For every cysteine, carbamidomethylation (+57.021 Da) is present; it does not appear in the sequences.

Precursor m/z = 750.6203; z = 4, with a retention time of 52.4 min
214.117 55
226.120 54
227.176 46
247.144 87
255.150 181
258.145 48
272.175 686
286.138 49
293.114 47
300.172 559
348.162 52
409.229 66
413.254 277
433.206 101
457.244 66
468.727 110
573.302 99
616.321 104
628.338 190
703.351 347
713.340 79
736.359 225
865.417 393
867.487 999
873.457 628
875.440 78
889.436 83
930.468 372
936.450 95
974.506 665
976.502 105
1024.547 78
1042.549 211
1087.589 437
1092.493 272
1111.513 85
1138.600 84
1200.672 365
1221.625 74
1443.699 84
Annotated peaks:
mz,ion
272.175,y2+
409.229,y3+
867.487,y7+
1138.600,y10+
573.302,b5+
736.359,b6+
865.417,b7+
433.206,b7++
936.450,b8+
468.727,b8++
1443.699,b13+
255.150,y2-NH3+
1092.493,b10-H2O+
713.340,b13-H2O++
258.145,int GIS
293.114,int YE
Candidate peptides:
* RTDSIYEASSLYGISAM[Oxidation]DGVPFTLHPR	very likely
Modifications: oxidation on M17
Elemental formula: C132H203N35O43S
Calculated monoisotopic mass: 2998.4495 Da
Precursor mass error: +0.9 ppm
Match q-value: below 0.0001
Protein: Multivesicular body subunit 12A (Mvb12a, Q78HU3)
Protein positions: 197-223
Observed mass: 2998.452 Da
Stretches of unproven order: R1-I5, S9-G13, I14-M17, D18-V20, P21-L24, P26-R27

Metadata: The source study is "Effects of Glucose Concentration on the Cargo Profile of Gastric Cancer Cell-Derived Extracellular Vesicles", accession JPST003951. Sample origin: Mus musculus. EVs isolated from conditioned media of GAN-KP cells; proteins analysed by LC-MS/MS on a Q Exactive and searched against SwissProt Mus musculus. Conditions of this sample: strain: GAN-KP gastric cancer cells; material: extracellular vesicles from conditioned medium. Digestion: trypsin. Spectra from Q Exactive.